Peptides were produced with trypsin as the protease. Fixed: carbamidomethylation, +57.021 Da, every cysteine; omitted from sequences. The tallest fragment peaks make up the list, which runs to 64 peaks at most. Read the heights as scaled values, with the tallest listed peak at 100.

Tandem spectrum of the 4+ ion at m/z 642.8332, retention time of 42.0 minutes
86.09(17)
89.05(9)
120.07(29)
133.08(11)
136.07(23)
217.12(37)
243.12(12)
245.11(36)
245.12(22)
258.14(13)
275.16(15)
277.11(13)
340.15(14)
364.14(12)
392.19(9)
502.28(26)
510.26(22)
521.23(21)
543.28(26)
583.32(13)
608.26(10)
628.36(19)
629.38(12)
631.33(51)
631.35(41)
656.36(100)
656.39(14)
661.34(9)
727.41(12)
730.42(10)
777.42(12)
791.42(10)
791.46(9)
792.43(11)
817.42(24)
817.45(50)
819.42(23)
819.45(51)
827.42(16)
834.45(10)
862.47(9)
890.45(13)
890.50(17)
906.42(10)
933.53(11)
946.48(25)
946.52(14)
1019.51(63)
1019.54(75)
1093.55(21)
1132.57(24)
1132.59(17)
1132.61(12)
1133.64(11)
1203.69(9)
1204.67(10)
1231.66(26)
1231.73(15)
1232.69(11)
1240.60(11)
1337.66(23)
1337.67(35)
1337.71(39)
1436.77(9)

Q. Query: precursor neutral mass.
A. 2567.304 Da, the result of (m/z minus 1.00728) times 4.

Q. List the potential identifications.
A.
  LRESGIYAEIVPFFESVENIQK (prob. 0.99)

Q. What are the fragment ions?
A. 631.35 is y5, 730.42 is y6, 817.45 is y7, 946.48 is y8, 1093.55 is y9, 1240.60 is y10, 1337.67 is y11, 543.28 is b5, 656.36 is b6, 1019.51 is b9, 510.26 is b9 2+, 1132.61 is b10, 1231.66 is b11, 258.14 is y2-NH3

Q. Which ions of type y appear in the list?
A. y5, y6, y7, y8, y9, y10 and y11.

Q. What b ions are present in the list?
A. b5, b6, b9, b10 and b11.

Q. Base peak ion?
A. The annotation at m/z 656.36 is b6, which stands for the first 6 residues (LRESGI), charge 1+.

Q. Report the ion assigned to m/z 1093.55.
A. The ion at m/z 1093.55 is y9, corresponding to the last 9 residues (FESVENIQK), charge 1+.